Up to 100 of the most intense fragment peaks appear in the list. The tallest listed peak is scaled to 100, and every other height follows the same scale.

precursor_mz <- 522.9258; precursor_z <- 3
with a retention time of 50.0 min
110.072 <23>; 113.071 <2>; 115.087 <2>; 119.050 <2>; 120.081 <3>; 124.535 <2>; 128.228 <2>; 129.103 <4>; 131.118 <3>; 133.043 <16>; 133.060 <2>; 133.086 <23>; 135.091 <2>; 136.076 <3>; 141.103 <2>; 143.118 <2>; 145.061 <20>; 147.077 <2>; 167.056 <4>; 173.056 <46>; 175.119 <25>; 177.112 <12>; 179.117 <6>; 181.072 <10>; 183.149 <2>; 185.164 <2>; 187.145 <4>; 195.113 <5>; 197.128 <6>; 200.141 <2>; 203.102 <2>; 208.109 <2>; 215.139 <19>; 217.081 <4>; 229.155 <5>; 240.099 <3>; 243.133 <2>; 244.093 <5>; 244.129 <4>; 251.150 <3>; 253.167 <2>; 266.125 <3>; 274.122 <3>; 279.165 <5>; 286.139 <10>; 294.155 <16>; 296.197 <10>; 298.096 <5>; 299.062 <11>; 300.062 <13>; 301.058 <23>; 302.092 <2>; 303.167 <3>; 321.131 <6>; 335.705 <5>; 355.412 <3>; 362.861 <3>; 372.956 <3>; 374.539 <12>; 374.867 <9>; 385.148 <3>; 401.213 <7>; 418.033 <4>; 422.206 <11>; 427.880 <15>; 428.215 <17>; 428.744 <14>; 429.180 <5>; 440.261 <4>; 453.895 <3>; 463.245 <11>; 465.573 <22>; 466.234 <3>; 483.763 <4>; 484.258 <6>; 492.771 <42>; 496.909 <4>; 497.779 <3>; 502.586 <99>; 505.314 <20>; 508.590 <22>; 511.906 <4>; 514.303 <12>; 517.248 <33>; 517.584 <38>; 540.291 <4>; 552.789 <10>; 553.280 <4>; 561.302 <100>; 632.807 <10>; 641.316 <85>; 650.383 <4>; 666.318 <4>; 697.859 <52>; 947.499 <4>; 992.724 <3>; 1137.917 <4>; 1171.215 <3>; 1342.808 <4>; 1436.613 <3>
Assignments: [(110.072, "H immonium"), (133.043, "C(cam) immonium"), (145.061, "a1"), (173.056, "b1"), (175.119, "y1"), (266.125, "internal-HQ"), (274.122, "internal-LC[Carbamidomethyl]"), (279.165, "y4++"), (286.139, "b2"), (298.096, "internal-C[Carbamidomethyl]H"), (335.705, "y5++"), (374.539, "y8+++"), (401.213, "y3"), (427.880, "y9+++"), (428.215, "y9+++ isotope"), (428.744, "y6++"), (465.573, "y10+++"), (483.763, "y7-H2O++"), (484.258, "y7-NH3++"), (492.771, "y7++"), (517.248, "parent-NH3+++"), (517.584, "parent-NH3+++ isotope"), (540.291, "y4-NH3"), (552.789, "y8-NH3++"), (561.302, "y8++"), (632.807, "y9-NH3++"), (641.316, "y9++"), (697.859, "y10++")]
Candidate peptides:
* [Carbamyl]-ELC[Carbamidomethyl]HQWLRPER (near certain, 99%)
Monoisotopic mass: 1565.7521 Da | Precursor error: +2.2 ppm | Matched intensity: 56% | Bond coverage: 9 of 10 | Protein match: Zinc finger protein 202 (ZNF202, O95125) | Organism: Homo sapiens | Observed mass: 1565.756 Da | Residues whose order the peaks leave open: P9-E10

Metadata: In terms of species, the sample is from Homo sapiens. Digested with trypsin. The peptide ions were fragmented by HCD.